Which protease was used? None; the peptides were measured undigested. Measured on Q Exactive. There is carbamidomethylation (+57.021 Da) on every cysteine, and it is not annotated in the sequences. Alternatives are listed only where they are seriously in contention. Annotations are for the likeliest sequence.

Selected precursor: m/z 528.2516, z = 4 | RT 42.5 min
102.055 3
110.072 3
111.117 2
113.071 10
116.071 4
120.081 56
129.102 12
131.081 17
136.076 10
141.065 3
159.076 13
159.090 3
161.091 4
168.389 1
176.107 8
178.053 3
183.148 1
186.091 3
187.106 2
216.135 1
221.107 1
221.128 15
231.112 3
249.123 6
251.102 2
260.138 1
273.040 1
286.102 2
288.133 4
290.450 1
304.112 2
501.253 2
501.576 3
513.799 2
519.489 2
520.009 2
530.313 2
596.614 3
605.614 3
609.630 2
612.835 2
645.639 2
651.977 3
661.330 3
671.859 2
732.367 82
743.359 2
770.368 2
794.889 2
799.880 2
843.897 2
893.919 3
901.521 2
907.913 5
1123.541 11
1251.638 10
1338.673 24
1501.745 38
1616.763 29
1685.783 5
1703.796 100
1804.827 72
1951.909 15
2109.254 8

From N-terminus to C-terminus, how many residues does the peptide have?
18 residues long.

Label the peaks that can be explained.
y6 (732.367) | y9 +YLD (1123.541) | y10 +K (1251.638) | y11 +S (1338.673) | y12 +Y (1501.745) | y12^3 (501.253) | y13 +D (1616.763) | y14 +S (1703.796) | y15 +T (1804.827) | y16 +F (1951.909) | b2 +GT (159.076) | y11-NH3^2 (661.330) | y13-H2O^2 (799.880) | y14-H2O (1685.783) | y14-NH3^2 (843.897) | y15-H2O^2 (893.919) | b2-H2O (141.065) | b3-H2O (288.133) | a2 (131.081) | internal-SK (216.135) | internal-TF-CO (221.128) | internal-TF-H2O (231.112) | internal-TF (249.123) | internal-YS (251.102) | internal-TSD-H2O (286.102) | internal-TSD (304.112) | imm(F) (120.081) | imm(Y) (136.076)

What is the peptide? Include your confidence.
GTFTSDYSKYLDSRRAQD (confidence 0.99)

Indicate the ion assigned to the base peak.
That's y14 at m/z 1703.796, in other words the last 14 residues (SDYSKYLDSRRAQD), charge 1+.